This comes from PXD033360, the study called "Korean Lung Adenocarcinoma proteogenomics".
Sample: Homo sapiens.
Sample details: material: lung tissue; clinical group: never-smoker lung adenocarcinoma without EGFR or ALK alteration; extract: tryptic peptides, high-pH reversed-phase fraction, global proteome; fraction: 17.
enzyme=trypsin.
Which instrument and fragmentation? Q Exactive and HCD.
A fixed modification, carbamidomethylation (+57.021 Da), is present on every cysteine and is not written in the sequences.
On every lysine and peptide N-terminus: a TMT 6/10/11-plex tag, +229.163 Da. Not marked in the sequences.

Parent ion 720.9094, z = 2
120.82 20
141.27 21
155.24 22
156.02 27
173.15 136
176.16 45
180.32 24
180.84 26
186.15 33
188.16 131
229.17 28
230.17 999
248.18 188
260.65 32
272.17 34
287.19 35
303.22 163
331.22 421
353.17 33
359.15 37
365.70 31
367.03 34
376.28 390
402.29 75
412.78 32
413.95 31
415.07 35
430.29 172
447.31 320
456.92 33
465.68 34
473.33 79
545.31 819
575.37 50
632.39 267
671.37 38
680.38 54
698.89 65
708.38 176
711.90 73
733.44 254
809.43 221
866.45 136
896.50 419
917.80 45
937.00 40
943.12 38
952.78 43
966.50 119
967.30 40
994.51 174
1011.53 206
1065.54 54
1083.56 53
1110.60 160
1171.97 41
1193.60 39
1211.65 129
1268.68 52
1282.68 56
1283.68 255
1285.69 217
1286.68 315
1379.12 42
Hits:
1. TVDYTGQAK [confident]
Formula: C58[13C]8H107N13[15N]2O20
Calculated mass: 1439.8026 Da
Intensity explained: 68%
Bond coverage: 8 of 8
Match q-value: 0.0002
Protein: Syntaxin-11 (STX11, O75558)
Location: 252-260
Observed mass: 1439.804 Da
Fragment matches: 230.17 (cleaved tag) | 545.31 (b3) | 331.22 (b1) | 896.50 (y6) | 376.28 (y1) | 447.31 (y2) | 632.39 (y4) | 733.44 (y5) | 809.43 (b5) | 1011.53 (y7) | 708.38 (b4) | 994.51 (b7) | 430.29 (b2) | 303.22 (a1) | 1110.60 (y8) | 866.45 (b6) | 966.50 (a7) | 402.29 (a2) | 711.90 (precursor-18^2) | 680.38 (a4) | 1065.54 (b8) | 575.37 (y3)